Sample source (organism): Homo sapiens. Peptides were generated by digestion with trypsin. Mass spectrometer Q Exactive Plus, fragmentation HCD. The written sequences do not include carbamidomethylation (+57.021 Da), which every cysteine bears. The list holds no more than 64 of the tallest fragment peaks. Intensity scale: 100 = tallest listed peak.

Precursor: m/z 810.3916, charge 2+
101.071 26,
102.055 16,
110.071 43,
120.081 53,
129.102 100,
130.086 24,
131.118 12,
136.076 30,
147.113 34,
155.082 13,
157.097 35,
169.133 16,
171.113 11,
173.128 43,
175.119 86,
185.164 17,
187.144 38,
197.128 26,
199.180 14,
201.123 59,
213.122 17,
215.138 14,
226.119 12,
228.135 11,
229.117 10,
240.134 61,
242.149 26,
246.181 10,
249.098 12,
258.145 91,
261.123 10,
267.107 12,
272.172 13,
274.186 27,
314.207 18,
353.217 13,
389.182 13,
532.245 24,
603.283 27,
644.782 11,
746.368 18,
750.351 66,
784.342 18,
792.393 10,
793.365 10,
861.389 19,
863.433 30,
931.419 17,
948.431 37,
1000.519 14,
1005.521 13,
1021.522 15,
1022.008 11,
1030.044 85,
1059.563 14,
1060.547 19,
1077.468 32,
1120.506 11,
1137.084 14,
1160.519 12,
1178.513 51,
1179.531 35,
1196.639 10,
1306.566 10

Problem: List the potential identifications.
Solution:
1. SLLQTESDAEELER | 99%

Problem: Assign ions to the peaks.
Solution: 175.12 (y1), 746.37 (y6), 861.39 (y7), 948.43 (y8), 1077.47 (y9), 1178.51 (y10), 1306.57 (y11), 201.12 (b2), 314.21 (b3), 1160.52 (y10-H2O), 644.78 (y11-H2O++), 173.13 (a2), 101.07 (imm. Q), 102.06 (imm. E)

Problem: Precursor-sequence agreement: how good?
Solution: From the calculated m/z, 810.3916, an error of 0.0 ppm follows.

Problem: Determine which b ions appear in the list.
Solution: b2 and b3.